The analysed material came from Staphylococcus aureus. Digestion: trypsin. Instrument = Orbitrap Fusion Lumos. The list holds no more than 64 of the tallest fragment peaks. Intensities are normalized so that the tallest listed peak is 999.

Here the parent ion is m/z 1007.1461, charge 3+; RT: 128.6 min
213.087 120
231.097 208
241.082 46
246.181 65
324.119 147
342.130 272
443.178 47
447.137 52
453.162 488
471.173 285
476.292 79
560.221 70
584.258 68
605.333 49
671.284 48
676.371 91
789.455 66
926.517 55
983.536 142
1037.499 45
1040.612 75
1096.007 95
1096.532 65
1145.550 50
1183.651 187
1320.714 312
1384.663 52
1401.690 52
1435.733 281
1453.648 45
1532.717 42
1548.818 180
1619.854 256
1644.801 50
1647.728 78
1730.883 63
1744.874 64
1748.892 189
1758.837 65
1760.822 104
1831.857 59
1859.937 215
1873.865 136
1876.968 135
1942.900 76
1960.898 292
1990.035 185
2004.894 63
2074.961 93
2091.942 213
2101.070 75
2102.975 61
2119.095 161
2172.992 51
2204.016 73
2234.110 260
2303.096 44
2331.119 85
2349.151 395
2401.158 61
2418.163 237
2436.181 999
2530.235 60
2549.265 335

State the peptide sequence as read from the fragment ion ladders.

A precursor at m/z 1007.1461 with charge 3+ means a neutral mass of 3018.416 Da.

Starting from water plus a proton (19.018), the y series reads from the C-terminus:
y2 246.181: +227.163 = a gap (could be K + V, in either order)
y4 476.292: +230.111 = a gap (could be M + V, in either order)
y5 605.333: +129.041 = E
y6 676.371: +71.038 = A
y7 789.455: +113.084 = L/I
y8 926.517: +137.062 = H
y9 983.536: +57.019 = G
y11 1183.651: +200.115 = a gap (could be L/I + S, or T + V, in either order)
y12 1320.714: +137.063 = H
y13 1435.733: +115.019 = D
y14 1548.818: +113.085 = L/I
y15 1619.854: +71.036 = A
y16 1748.892: +129.038 = E
y17 1876.968: +128.076 = Q
y18 1990.035: +113.067 = L/I
y19 2119.095: +129.060 = E
y20 2234.110: +115.015 = D
y21 2349.151: +115.041 = D
y22 2436.181: +87.030 = S
y23 2549.265: +113.084 = L/I
From: last y ion; to: whole peptide (MH+); difference: 470.16 = an unresolved gap

With a proton (1.007) as the starting point, the b ladder from the N-terminus reads:
b 241.082: +240.075 = an unresolved gap
b 342.130: +101.048 = T
b 471.173: +129.043 = E
b 584.258: +113.085 = L/I
b 671.284: +87.026 = S

So far the sequence reads <gap 240.075>TELSDDELQEALDH<gap 200.115>GHLAE<gap 230.111><gap 227.163>, with masses in place of the unread parts. L = Leu or Ile.

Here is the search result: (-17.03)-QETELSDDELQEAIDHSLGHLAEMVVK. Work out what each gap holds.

The gap of 240.075 is (-17.03)-QE, calculated 240.075.
The gap of 200.115 is SL, calculated 200.116.
The gap of 230.111 is MV, calculated 230.109.
The gap of 227.163 is VK, calculated 227.163.
Peptide mass: 3018.413 Da (calculated).

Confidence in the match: secure
Peak assignments:
mz,ion
213.087,a2
231.097,ET internal
241.082,b2
246.181,y2
324.119,b3-H2O
342.130,b3
443.178,a4
447.137,SDDE internal
453.162,b4-H2O
471.173,b4
476.292,y4
584.258,b5
605.333,y5
671.284,b6
676.371,y6
789.455,y7
926.517,y8
983.536,y9
1183.651,y11
1320.714,y12
1435.733,y13
1548.818,y14
1619.854,y15
1730.883,y16-H2O
1748.892,y16
1859.937,y17-NH3
1876.968,y17
1990.035,y18
2101.070,y19-H2O
2119.095,y19
2234.110,y20
2331.119,y21-H2O
2349.151,y21
2418.163,y22-H2O
2436.181,y22
2549.265,y23